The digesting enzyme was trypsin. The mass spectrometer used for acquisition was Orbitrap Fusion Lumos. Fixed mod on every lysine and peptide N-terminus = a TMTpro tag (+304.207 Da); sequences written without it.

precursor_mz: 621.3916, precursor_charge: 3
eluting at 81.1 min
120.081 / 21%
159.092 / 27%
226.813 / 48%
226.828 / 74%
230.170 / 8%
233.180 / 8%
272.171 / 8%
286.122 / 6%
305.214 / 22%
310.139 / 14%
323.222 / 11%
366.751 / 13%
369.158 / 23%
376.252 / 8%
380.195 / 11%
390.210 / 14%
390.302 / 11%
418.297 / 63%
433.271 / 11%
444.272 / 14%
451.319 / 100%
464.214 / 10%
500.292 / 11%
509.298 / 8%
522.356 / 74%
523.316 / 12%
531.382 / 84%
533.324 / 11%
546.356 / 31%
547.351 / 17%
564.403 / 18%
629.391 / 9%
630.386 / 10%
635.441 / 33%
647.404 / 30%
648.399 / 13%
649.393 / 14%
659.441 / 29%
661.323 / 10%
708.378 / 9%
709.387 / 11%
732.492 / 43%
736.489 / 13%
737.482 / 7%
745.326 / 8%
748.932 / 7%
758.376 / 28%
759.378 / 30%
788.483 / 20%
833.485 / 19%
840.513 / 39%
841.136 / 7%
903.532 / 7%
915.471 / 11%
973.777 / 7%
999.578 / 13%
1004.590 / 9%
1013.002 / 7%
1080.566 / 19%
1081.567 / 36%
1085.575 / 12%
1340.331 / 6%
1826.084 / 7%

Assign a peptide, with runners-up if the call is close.
QLLEQTLPAIK, probability 99%

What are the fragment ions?
m/z 305.214: tag ion
m/z 366.751: y4++
m/z 433.271: b1
m/z 451.319: y1
m/z 546.356: b2
m/z 564.403: y2
m/z 635.441: y3
m/z 659.441: b3
m/z 732.492: y4
m/z 788.483: b4
m/z 999.578: b6-H2O

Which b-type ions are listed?
b1, b2, b3 and b4.

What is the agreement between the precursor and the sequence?
Using the theoretical m/z of 621.3917, one obtains an error of -0.2 ppm.

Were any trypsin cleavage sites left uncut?
Count: 0.

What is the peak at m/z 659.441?
The peak at m/z 659.441 comes from b3, that is, the first 3 residues (QLL), charge 1+.